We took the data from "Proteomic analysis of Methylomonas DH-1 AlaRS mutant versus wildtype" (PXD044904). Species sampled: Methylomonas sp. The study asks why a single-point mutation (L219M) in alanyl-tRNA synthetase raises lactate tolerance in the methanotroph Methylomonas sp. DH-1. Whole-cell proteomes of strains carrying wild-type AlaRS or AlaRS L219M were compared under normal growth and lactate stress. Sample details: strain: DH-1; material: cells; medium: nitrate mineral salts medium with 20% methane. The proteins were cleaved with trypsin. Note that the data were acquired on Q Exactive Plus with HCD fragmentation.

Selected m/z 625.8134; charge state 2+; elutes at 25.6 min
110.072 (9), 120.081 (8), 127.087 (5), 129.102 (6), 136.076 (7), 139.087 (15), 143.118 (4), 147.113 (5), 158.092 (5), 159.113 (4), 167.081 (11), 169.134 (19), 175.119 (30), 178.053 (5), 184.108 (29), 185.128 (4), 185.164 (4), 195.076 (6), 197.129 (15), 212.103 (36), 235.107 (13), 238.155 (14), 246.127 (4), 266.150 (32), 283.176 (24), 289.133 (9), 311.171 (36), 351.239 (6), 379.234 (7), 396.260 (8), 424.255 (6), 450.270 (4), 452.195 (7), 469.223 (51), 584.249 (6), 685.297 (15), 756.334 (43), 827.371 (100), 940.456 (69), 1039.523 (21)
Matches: {"[+57.0215]-GPVIAATDYMR": "70%"}
Fragment matches:
* 136.076 = imm Y
* 158.092 = y_1-NH3+
* 169.134 = PV-CO internal
* 175.119 = y_1+
* 184.108 = a_2+
* 185.128 = IA internal
* 197.129 = PV internal
* 212.103 = b_2+
* 283.176 = a_3+
* 289.133 = y_2-NH3+
* 311.171 = b_3+
* 396.260 = a_4+
* 424.255 = b_4+
* 452.195 = y_3-NH3+
* 469.223 = y_3+
* 584.249 = y_4+
* 685.297 = y_5+
* 756.334 = y_6+
* 827.371 = y_7+
* 940.456 = y_8+
* 1039.523 = y_9+